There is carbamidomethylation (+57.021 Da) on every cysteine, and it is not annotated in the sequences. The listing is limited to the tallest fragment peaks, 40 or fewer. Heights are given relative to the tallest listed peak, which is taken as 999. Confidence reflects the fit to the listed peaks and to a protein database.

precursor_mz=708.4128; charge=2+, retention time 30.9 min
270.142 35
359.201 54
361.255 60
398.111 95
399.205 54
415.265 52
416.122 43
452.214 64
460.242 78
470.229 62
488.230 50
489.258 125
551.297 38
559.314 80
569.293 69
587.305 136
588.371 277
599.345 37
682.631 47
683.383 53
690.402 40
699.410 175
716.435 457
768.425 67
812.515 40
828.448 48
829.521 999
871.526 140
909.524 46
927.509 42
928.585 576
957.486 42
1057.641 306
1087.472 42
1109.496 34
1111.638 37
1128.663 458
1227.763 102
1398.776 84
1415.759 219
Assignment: TSVAEVLQVQTLK
Match probability: 0.99
Close rivals: none found
PTMs: none; Elemental formula: C62H110N16O21; Calculated monoisotopic mass: 1414.8031 Da; Mass error: +5.6 ppm; Matched intensity: 72%; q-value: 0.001; Stretches of unproven order: T1-V3, Q10-K13
Fragment assignments: 588.371: y5, 716.435: y6, 829.521: y7, 415.265: y7^2, 928.585: y8, 1057.641: y9, 1128.663: y10, 488.230: b5, 587.305: b6, 828.448: b8, 927.509: b9, 1111.638: y10-NH3, 270.142: b3-H2O, 470.229: b5-H2O, 569.293: b6-H2O, 460.242: a5, 559.314: a6, 699.410: p-H2O^2

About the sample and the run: Sampled organism(s): Phytophthora nicotianae. Sample conditions: material: zoospore cell body membrane fraction; time: zoospore stage; medium: V8 liquid medium, then 2% water agar for 7 days, zoospores released in water; extract: membrane-enriched (Mem-PER), SDS-PAGE gel band in-gel tryptic digest. Enzyme: trypsin. Acquisition instrument: timsTOF Pro.